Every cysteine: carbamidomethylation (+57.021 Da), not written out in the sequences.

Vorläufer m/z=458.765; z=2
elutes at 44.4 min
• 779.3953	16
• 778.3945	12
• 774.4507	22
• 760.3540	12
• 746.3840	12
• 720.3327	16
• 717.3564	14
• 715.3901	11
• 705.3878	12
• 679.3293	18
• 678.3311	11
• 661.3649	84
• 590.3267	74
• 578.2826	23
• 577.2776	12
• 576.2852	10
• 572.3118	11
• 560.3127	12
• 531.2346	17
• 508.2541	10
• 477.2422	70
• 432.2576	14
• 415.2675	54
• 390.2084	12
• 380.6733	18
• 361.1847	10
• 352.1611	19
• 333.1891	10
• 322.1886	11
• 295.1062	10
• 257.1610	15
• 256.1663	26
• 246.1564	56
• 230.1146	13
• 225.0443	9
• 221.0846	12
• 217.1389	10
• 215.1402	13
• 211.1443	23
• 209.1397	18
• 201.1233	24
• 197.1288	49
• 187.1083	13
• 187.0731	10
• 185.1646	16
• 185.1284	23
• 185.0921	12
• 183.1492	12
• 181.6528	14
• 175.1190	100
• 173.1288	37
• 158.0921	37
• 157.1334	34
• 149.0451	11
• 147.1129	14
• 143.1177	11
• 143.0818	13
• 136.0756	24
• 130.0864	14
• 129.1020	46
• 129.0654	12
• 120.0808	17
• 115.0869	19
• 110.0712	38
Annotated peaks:
- y3 +NRT, 390.2084
- y4 +S, 477.2422
- y5 +L, 590.3267
- y6 +A, 661.3649
- y7 +L, 774.4507
- b2 +AA, 143.0818
- b3 +L, 256.1663
- y5-H2O, 572.3118
- a2, 115.0869
Peptide: AALALSNRT
Assignment confidence: 99%
Calculated monoisotopic mass: 915.5138 Da; Intensity explained: 23%; Bond coverage: 5 of 8; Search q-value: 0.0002; Neutral mass: 915.515 Da

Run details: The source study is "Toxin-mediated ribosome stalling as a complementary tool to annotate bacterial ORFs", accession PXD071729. Sample organism: Mycobacterium tuberculosis H37Rv. Proteins were cut into peptides with trypsin. Note that the instrument was Orbitrap Eclipse.